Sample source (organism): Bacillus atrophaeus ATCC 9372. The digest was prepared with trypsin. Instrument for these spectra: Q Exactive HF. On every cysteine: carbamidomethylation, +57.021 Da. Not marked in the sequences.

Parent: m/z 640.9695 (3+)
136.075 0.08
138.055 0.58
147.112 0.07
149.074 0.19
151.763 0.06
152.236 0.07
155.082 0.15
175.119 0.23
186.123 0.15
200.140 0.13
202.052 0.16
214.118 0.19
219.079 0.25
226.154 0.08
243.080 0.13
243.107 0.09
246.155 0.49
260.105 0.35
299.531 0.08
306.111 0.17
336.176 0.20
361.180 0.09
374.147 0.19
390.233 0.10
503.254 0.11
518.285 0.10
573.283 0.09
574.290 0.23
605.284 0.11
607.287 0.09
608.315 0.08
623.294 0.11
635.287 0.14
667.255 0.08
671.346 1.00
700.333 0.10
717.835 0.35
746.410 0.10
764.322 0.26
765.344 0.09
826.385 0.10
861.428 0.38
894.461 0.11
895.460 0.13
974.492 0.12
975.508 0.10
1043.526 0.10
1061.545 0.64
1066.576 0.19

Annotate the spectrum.
175.119 → y1
214.118 → int(AAA)
243.080 → b2-NH3
246.155 → y2
260.105 → b2
336.176 → y7²⁺
361.180 → y3
374.147 → b3
503.254 → y5
574.290 → y6
635.287 → parent-NH3³⁺
671.346 → y7
717.835 → y13²⁺
764.322 → int(PKDM(+15.99)FE)

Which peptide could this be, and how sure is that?
- MQNIPKDM(+15.99)FEPAAADAR (99%)